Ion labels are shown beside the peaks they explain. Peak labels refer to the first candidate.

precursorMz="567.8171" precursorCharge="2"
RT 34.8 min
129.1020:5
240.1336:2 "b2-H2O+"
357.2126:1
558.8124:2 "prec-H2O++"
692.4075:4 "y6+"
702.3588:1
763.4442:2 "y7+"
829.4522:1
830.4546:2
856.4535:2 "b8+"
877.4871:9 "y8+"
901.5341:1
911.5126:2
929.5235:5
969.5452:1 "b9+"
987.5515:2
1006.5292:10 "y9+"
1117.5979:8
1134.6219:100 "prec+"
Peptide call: KENAGTVRIF, 99%
Chemical formula: C50H83N15O15; Theoretical neutral mass: 1133.6193 Da; Intensity explained: 83%; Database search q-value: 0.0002; Source protein: Protein pelota homolog (PELO, Q9BRX2); Residues: 337-346; Organism: Homo sapiens; Observed mass: 1133.620 Da; Order not fixed by the main ion series: G5-R8

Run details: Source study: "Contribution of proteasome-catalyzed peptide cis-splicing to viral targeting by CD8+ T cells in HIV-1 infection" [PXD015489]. Sample from Homo sapiens. Experimental condition: strain: C8166; material: T cell line cells; treatment: HIV-1 IIIB infection; extract: HLA class I-bound peptides (W6/32 immunoprecipitation). The peptides were not produced by a protease digestion step. The peptides were measured on Orbitrap Fusion Lumos.